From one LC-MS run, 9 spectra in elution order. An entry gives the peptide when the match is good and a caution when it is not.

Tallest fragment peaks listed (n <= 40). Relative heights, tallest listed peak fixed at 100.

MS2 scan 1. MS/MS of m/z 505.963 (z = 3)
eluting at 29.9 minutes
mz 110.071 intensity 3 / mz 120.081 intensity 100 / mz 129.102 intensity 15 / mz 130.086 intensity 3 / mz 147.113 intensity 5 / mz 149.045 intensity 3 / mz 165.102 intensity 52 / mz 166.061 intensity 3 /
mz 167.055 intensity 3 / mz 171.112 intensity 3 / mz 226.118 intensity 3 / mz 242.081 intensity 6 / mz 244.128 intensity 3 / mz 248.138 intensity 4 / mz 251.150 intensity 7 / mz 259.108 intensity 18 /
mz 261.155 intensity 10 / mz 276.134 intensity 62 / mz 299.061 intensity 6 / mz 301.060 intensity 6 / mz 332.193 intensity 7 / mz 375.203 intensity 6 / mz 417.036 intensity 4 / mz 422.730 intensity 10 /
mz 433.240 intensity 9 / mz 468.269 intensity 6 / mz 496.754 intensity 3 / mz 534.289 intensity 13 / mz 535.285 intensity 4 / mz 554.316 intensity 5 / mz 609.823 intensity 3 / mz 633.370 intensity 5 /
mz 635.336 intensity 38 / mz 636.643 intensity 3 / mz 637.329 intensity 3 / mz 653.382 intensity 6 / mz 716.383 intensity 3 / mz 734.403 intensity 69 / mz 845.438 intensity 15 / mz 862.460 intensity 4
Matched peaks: 147.113 [y1 +K], 554.316 [y4 +NHR], 653.382 [y5 +V], 633.370 [y11^2], 468.269 [y12^3 +H], 251.150 [b2 +LH], 129.102 [y1-H2O], 130.086 [y1-NH3], 110.071 [imm H]
Ranked matches: {"LHAVVETLVNHRK": "90%"}
Protein match: Sorting nexin-1 (Snx1, Q9WV80)
Precursor neutral mass: 1514.867 Da
Residues the ladder does not order: A3-L8, N10-R12

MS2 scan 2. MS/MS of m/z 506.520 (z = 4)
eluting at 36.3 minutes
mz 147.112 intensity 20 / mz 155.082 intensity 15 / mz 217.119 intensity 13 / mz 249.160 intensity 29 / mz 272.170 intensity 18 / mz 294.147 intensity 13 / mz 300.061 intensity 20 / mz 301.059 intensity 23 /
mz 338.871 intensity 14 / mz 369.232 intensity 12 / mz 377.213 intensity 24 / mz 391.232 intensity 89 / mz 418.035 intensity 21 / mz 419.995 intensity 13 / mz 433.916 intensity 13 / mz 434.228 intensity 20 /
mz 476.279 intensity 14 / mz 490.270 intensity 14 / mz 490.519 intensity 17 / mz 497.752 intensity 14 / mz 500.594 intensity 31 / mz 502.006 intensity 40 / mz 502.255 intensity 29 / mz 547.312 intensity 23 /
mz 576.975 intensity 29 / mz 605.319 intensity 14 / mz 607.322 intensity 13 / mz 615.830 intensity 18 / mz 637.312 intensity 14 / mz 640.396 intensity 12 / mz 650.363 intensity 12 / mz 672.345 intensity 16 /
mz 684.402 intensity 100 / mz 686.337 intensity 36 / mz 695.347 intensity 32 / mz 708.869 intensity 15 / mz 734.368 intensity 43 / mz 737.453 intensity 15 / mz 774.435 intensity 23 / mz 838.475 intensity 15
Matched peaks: 147.112 [y1 +K], 640.396 [y6], 737.453 [y7 +P], 369.232 [y7^2], 838.475 [b7], 490.519 [parent-CH4SO^4], 502.255 [parent-NH3^4]
Ranked matches: {"KLKPQENGM(+15.99)EDPPVSLPK": "60%"}
Precursor neutral mass: 2022.051 Da

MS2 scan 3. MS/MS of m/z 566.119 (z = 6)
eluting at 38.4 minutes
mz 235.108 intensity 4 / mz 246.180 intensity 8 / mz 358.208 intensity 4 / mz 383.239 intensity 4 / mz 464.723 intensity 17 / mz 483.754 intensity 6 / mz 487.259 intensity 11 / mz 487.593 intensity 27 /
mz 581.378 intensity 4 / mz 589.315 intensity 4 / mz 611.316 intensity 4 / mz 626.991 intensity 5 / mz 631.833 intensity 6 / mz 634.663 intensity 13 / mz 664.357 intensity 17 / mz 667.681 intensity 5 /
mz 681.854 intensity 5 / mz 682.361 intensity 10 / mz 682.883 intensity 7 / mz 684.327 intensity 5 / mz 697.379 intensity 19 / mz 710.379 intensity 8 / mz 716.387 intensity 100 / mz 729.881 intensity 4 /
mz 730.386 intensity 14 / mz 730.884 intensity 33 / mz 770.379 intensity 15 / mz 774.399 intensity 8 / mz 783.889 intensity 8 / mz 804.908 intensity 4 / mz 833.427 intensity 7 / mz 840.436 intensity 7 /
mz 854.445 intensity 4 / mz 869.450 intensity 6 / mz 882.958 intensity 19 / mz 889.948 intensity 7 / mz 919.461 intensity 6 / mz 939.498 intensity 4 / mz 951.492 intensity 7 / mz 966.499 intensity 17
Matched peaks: 358.208 [y3 +PNK], 770.379 [y7], 869.450 [y8 +V], 966.499 [y9 +P], 483.754 [y9^2], 684.327 [y19^3], 854.445 [b18^2]
Ranked matches: {"VSLASPNRGPPGAHGTAHQVTMQMPVSTSHPNK": "60%"}
Precursor neutral mass: 3390.670 Da

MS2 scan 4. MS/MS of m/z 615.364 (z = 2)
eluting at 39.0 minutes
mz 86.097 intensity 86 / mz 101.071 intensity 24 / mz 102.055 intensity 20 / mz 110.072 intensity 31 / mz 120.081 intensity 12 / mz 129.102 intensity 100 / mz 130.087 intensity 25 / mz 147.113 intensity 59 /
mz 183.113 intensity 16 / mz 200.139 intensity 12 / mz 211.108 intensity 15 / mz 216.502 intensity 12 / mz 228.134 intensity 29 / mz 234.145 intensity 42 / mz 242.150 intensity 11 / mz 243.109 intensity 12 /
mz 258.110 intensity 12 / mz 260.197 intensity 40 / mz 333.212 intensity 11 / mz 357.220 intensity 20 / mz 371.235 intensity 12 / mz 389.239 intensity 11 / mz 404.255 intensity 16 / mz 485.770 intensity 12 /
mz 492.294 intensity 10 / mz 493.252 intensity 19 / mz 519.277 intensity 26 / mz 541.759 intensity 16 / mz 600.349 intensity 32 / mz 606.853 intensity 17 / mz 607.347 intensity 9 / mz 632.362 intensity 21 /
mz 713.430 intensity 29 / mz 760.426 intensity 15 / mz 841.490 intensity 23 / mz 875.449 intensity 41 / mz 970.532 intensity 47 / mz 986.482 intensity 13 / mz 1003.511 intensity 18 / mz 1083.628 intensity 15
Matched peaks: 147.113 [y1 +K], 260.197 [y2 +L], 389.239 [y3 +E], 600.349 [b6], 713.430 [b7 +L], 357.220 [b7^2], 841.490 [b8 +Q], 970.532 [b9 +E], 485.770 [b9^2], 129.102 [y1-H2O], 130.087 [y1-NH3], 606.853 [parent-NH3^2], 242.150 [int(LQ)], 258.110 [int(QE)], 86.097 [imm L/I], 101.071 [imm Q], 102.055 [imm E]
Ranked matches: {"RAATTVLQELK": "99%"}
Protein match: Double-stranded RNA-binding protein Staufen homolog 2 (Stau2, Q8CJ67)
Precursor neutral mass: 1228.713 Da
Residues the ladder does not order: R1-V6

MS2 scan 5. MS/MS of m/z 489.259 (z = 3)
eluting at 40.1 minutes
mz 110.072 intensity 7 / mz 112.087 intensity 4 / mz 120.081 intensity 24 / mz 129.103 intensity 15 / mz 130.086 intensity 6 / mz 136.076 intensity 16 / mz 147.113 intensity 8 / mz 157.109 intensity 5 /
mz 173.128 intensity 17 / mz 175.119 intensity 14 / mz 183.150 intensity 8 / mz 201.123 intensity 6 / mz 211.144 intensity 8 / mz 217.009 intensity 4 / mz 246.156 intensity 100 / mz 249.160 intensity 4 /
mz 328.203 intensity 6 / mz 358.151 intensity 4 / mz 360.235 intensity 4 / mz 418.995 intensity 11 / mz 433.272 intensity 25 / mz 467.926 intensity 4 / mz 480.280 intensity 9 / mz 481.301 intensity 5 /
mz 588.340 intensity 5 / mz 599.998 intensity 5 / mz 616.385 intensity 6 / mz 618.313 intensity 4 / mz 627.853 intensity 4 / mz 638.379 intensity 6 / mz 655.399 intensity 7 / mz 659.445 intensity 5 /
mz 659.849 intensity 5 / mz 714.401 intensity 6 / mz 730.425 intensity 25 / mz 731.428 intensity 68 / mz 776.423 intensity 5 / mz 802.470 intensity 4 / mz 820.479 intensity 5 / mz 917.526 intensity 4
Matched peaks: 147.113 [y1 +K], 360.235 [y3 +GR], 588.340 [y5 +VE], 659.849 [y11^2], 129.103 [y1-H2O], 130.086 [y1-NH3], 627.853 [y11-CH4SO^2], 467.926 [parent-CH4SO^3], 110.072 [imm H], 112.087 [imm R-NH3], 120.081 [imm F], 136.076 [imm Y]
Ranked matches: {"FGYHIIM(+15.99)VEGRK": "90%"}
Protein match: Peptidyl-prolyl cis-trans isomerase NIMA-interacting 4 (Pin4, Q9CWW6)
Precursor neutral mass: 1464.755 Da
Residues the ladder does not order: G2-M7, V8-E9, G10-R11

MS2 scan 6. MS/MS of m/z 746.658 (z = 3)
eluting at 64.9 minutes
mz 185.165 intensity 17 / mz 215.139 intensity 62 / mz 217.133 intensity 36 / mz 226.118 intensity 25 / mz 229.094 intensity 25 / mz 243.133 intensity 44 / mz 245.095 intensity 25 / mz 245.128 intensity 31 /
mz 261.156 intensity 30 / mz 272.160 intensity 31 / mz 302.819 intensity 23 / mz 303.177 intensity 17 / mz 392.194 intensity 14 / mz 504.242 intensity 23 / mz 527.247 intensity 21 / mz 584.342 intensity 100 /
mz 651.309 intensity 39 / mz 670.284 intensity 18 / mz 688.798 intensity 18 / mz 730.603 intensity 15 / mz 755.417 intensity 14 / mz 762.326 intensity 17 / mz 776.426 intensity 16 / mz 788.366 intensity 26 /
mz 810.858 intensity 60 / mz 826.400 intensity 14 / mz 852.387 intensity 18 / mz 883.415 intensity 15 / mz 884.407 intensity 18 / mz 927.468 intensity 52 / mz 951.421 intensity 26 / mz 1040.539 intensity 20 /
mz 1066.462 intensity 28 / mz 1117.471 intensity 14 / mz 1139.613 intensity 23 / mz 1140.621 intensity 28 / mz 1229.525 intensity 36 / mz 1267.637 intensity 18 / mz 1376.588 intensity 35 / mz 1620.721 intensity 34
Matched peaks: 261.156 [y2 +NK], 504.242 [y4 +NE], 651.309 [y5 +F], 788.366 [y6 +H], 951.421 [y7 +Y], 1066.462 [y8 +D], 1229.525 [y9 +Y], 1376.588 [y10 +F], 688.798 [y10^2], 762.326 [y11^2 +F], 1620.721 [y12 +P], 810.858 [y12^2], 243.133 [b2 +LE], 215.139 [a2], 217.133 [int(PF-CO)], 229.094 [int(NN)], 245.095 [int(M(+15.99)P)], 245.128 [int(PF)], 392.194 [int(PFF)], 670.284 [int(PFFYD)]
Ranked matches: {"LENNM(+15.99)PFFYDYHFNENK": "99%"}
Protein match: HECT domain E3 ubiquitin protein ligase 4 (Hectd4, E9Q2E4)
Precursor neutral mass: 2236.952 Da
Residues the ladder does not order: L1-E2, N3-M5, N14-E15, N16-K17

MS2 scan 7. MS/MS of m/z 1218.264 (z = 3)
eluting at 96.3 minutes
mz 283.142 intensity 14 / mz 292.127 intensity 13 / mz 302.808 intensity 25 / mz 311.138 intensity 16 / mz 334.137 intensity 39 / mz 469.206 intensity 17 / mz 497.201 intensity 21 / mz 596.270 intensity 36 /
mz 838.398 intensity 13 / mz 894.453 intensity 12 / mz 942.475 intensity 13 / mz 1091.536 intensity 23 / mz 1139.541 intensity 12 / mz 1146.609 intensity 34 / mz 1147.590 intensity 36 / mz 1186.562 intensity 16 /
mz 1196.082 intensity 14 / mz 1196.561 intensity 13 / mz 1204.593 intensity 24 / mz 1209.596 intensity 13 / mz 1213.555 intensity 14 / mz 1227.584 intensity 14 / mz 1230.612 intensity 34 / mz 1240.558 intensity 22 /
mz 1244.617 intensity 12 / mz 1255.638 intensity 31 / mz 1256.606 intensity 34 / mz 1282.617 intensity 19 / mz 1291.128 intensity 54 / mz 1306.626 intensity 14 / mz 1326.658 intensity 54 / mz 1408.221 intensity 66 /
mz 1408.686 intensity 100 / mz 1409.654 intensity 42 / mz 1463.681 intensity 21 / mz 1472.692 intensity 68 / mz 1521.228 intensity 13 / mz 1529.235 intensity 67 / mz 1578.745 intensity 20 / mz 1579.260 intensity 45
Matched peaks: 1146.609 [y19^2], 1255.638 [y21^2 +CD], 1291.128 [y22^2 +A], 1326.658 [y23^2 +A], 1408.221 [y24^2 +Y], 1472.692 [y25^2 +E], 1529.235 [y26^2 +I], 334.137 [b3 +GEF], 497.201 [b4 +Y], 596.270 [b5 +V], 838.398 [b7 +IE], 1282.617 [y22-NH3^2], 469.206 [a4], 283.142 [int(FY-CO)], 311.138 [int(FY)]
Ranked matches: {"GEFYVIEYAACDATYNEIVTFERLRPVNQNK": "90%"}
Protein match: RNA-binding protein FXR1 (Fxr1, Q61584)
Precursor neutral mass: 3651.770 Da
Residues the ladder does not order: G1-F3, C11-D12, A13-K31

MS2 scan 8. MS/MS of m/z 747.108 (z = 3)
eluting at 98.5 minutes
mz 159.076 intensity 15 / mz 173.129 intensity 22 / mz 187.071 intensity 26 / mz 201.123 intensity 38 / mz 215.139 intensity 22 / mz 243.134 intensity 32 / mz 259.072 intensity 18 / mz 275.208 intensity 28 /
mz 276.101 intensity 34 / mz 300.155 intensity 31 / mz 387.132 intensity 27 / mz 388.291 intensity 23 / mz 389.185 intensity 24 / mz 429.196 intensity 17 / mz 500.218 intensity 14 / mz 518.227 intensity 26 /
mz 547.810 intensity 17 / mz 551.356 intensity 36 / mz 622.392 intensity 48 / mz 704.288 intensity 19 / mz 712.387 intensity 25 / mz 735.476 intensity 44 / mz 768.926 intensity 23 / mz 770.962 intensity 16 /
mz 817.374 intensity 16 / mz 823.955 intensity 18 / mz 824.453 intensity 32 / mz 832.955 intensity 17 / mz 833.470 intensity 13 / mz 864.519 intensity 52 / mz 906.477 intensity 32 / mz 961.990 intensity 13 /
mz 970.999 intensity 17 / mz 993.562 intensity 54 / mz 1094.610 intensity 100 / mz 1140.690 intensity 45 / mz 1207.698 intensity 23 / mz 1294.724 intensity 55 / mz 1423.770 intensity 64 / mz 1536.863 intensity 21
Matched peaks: 1140.690 [y9], 770.962 [y13^2], 201.123 [b2 +LS], 173.129 [a2]
Ranked matches: {"LSLSNAISTVLPLTQLRWVK": "60%"}
Precursor neutral mass: 2238.302 Da
Probable co-eluting peptide: ADLEM(+15.99)QIESLTEELAYLKK [z=3] - 187.071 [b2], 275.208 [y2], 300.155 [b3], 388.291 [y3], 429.196 [b4], 551.356 [y4], 622.392 [y5], 704.288 [b6], 735.476 [y6], 817.374 [b7], 864.519 [y7], 993.562 [y8], 1094.610 [y9], 1207.698 [y10], 1294.724 [y11], 1423.770 [y12]

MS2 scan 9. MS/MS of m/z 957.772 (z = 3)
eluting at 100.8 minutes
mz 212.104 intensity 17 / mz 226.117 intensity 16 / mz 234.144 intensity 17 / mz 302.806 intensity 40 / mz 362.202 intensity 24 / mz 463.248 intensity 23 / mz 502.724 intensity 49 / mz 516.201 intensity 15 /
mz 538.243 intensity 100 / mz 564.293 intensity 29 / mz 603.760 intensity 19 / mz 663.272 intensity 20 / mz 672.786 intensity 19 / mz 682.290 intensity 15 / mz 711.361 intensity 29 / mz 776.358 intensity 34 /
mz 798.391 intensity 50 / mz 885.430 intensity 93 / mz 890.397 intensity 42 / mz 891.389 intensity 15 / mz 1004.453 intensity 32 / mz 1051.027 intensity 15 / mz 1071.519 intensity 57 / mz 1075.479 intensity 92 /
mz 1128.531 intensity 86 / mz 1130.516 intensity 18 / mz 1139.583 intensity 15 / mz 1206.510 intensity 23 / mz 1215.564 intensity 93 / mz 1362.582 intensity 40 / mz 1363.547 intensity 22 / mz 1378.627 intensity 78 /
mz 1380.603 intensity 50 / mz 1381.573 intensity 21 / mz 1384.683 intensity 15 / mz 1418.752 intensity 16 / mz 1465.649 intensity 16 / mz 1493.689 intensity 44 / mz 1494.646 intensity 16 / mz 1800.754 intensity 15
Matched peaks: 234.144 [y2 +SK], 362.202 [y4 +GA], 463.248 [y5 +T], 564.293 [y6 +T], 711.361 [y7 +F], 798.391 [y8 +S], 885.430 [y9 +S], 1071.519 [y10 +W], 1128.531 [y11 +G], 1215.564 [y12 +S], 1378.627 [y13 +Y], 516.201 [b4], 663.272 [b5 +F], 776.358 [b6 +L], 890.397 [b7 +N], 1004.453 [b8 +N], 502.724 [b8^2], 1075.479 [b9 +A], 538.243 [b9^2], 1206.510 [b10 +M], 603.760 [b10^2], 1380.603 [b12 +SS], 1493.689 [b13 +L], 1800.754 [b16 +YSG], 1362.582 [b12-H2O], 1363.547 [b12-NH3], 682.290 [b12-NH3^2]
Ranked matches: {"REDDFLNNAMSSLYSGWSSFTTGASK": "99%"}
Protein match: ADP-ribosylation factor GTPase-activating protein 1 (Arfgap1, Q9EPJ9)
Precursor neutral mass: 2870.294 Da
Residues the ladder does not order: R1-D4, G23-A24, S25-K26

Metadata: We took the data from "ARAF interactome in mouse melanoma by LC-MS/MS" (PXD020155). The biological source of the sample is Mus musculus. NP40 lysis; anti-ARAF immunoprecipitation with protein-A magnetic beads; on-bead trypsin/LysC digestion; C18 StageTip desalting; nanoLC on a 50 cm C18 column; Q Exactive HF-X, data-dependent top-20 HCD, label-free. Experimental condition: strain: NRAS-mutated mouse melanoma cells; material: cultured melanoma cells; medium: HAM F-12 with 10% fetal bovine serum; extract: anti-ARAF immunoprecipitation, on-bead tryptic digest. For digestion, trypsin was used. MS instrument: Q Exactive HF-X | fragmentation: HCD.